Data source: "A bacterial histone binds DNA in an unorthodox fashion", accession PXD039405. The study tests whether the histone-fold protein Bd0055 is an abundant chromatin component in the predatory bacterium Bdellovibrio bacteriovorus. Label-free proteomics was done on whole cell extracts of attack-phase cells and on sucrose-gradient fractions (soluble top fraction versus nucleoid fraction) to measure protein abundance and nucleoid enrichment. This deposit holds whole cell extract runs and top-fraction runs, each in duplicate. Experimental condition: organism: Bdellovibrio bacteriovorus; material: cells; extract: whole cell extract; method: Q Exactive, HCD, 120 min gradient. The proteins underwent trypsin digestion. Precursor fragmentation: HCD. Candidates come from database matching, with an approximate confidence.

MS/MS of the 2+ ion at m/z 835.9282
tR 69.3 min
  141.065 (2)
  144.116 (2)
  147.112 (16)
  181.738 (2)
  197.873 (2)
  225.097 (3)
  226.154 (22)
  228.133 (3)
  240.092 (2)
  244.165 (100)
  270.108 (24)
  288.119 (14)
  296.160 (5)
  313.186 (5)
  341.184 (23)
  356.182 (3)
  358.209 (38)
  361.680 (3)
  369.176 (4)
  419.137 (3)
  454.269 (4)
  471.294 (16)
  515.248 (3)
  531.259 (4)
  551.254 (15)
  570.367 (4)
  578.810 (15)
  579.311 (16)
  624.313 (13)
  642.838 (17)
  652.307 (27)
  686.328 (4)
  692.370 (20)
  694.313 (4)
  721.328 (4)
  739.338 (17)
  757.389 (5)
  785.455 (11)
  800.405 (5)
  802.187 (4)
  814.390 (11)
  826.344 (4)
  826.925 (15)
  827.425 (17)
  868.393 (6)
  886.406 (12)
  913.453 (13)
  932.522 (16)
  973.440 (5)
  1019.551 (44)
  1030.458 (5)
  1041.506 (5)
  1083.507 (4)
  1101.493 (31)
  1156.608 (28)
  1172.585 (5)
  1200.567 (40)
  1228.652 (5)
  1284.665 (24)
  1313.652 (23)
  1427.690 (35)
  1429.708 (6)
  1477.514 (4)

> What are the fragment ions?
mz,ion
147.112,y1
244.165,y2
358.209,y3
471.294,y4
570.367,y5
785.455,y8
932.522,y9
1019.551,y10
1156.608,y11
578.810,y11²⁺
1284.665,y13
642.838,y13²⁺
692.370,y14²⁺
800.405,y16²⁺
288.119,b3
515.248,b6
652.307,b7
739.338,b8
886.406,b9
973.440,b10
1030.458,b11
1101.493,b12
551.254,b12²⁺
1200.567,b13
1313.652,b14
1427.690,b15
226.154,y2-H2O
341.184,y3-NH3
454.269,y4-NH3
141.065,b2-H2O
270.108,b3-H2O
369.176,b4-H2O
721.328,b8-H2O
868.393,b9-H2O
624.313,a7
826.925,precursor-H2O²⁺
827.425,precursor-NH3²⁺
225.097,int(HS)
228.133,int(LN)
579.311,y11²⁺ iso1

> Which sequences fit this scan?
ASEVGAHSFSGAVLNPK
Match confidence: almost certain

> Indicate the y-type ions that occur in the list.
y1, y2, y3, y4, y5, y8, y9, y10, y11, y13, y14 and y16.

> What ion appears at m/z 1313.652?
m/z 1313.652 corresponds to b14, i.e. the first 14 residues (ASEVGAHSFSGAVL), charge 1+.

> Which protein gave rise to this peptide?
Electron transfer flavoprotein-ubiquinone oxidoreductase (B9G79_13825, A0A1Z3NAT1, Bdellovibrio bacteriovorus), residues 68 to 84 (other genes whose proteins hold it: 1).

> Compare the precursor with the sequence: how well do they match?
The error is -0.3 ppm, given a calculated m/z of 835.9285.